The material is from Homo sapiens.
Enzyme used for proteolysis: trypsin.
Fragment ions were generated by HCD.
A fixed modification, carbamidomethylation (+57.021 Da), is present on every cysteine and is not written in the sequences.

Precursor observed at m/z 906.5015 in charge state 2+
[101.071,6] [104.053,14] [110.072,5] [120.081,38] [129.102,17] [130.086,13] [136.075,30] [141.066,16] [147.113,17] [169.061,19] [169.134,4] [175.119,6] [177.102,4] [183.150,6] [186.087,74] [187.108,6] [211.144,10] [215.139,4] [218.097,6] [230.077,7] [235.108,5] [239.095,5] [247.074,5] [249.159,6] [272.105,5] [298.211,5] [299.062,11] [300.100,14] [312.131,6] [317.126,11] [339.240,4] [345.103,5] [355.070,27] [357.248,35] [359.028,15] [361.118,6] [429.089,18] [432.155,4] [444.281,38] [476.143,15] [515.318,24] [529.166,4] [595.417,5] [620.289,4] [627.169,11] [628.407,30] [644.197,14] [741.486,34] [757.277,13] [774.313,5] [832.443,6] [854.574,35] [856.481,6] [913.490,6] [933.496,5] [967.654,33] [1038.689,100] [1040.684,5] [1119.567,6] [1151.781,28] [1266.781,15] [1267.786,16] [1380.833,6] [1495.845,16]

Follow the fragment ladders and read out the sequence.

The neutral mass calculated from the precursor m/z 906.5015 and charge 2+ is 1810.988 Da.

Reading the y ions from the C-terminus, with water plus a proton (19.018) as the start:
y1 147.113: +128.095 = K
y3 357.248: +210.135 = maybe L/I + P; order not shown
y4 444.281: +87.033 = S
y5 515.318: +71.037 = A
y6 628.407: +113.089 = L/I
y7 741.486: +113.079 = L/I
y8 854.574: +113.088 = L/I
y9 967.654: +113.080 = L/I
y10 1038.689: +71.035 = A
y11 1151.781: +113.092 = L/I
y13 1380.833: +229.052 = maybe D + N; order not shown
y14 1495.845: +115.012 = D
MH+ - last y ion: 316.15 = maybe C(+57.02) + R; order not shown

b ions in order from the N-terminus, measured from a proton (1.007):
b2 186.087: +185.080 = maybe A + N, or G + Q; order not shown
b3 317.126: +131.039 = M
b4 432.155: +115.029 = D
b 774.313: +342.158 = a gap (residues unknown)

Together the steps give [185.080]MD[229.052]LALLLLAS[210.135]K, with each open stretch written as its mass. Any L could be I.

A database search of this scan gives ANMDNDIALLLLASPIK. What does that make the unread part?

AN accounts for the 185.080 gap (calc. 185.080).
ND accounts for the 229.052 gap (calc. 229.070).
PI accounts for the 210.135 gap (calc. 210.137).
Whole peptide: calculated 1810.986 Da, measured 1810.988.

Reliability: almost certain
Peak assignments: 1038.69 -> y10, 186.09 -> b2, 444.28 -> y4, 357.25 -> y3, 854.57 -> y8, 741.49 -> y7, 967.65 -> y9, 628.41 -> y6, 1151.78 -> y11, 515.32 -> y5, 169.06 -> b2-NH3, 129.10 -> y1-H2O, 147.11 -> y1, 1267.79 -> y12 isotope, 1495.85 -> y14, 476.14 -> internal MDND, 1266.78 -> y12, 300.10 -> b3-NH3, 644.20 -> b6-NH3, 104.05 -> M immonium, 130.09 -> y1-NH3, 757.28 -> b7-NH3, 317.13 -> b3, 211.14 -> internal PI, 230.08 -> internal DN, 1380.83 -> y13, 183.15 -> internal PI-CO, 361.12 -> internal NMD, 247.07 -> internal MD, 345.10 -> internal DND, 298.21 -> internal IAL, 774.31 -> b7, 529.17 -> b5-NH3, 339.24 -> y3-H2O, 432.16 -> b4